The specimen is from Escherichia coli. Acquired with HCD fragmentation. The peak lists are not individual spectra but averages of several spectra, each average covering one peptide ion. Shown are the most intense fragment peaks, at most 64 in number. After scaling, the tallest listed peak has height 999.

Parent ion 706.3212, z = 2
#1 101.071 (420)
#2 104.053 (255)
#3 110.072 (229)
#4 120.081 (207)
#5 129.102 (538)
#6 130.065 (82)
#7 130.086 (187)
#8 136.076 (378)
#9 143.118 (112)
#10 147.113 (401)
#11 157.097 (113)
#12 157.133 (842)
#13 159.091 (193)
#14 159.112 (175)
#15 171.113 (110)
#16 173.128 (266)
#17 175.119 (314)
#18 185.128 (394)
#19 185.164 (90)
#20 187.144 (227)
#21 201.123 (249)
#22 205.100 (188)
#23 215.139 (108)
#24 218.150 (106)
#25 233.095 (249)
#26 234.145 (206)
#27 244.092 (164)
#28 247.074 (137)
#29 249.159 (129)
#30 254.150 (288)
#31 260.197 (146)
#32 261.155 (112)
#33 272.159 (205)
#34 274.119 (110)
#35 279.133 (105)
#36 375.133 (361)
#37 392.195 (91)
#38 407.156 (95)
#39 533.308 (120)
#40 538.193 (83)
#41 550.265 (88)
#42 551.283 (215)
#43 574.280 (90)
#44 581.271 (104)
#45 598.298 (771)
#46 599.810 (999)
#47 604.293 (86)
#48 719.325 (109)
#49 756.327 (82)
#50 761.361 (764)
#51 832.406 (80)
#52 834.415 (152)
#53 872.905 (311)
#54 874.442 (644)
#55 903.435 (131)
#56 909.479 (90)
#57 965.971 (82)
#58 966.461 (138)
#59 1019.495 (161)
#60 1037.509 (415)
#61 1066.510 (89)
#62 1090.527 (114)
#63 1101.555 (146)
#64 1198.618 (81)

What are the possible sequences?
MDQYLYPYYR (high)

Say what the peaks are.
- 598.298: y4+
- 761.361: y5+
- 874.442: y6+
- 101.071: Imm-Q
- 1037.509: y7+
- 136.076: Imm-Y
- 375.133: b3+
- 175.119: y1+
- 104.053: Imm-M
- 247.074: b2+
- 581.271: y4-NH3+
- 407.156: internal-DQY
- 538.193: b4+

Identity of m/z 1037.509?
Assignment for m/z 1037.509: y7+, i.e. the last 7 residues (YLYPYYR), charge 1+.

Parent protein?
Probable dehydratase YbiW (ybiW, P75793), residues 289 to 298.

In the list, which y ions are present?
y1, y4, y5, y6 and y7.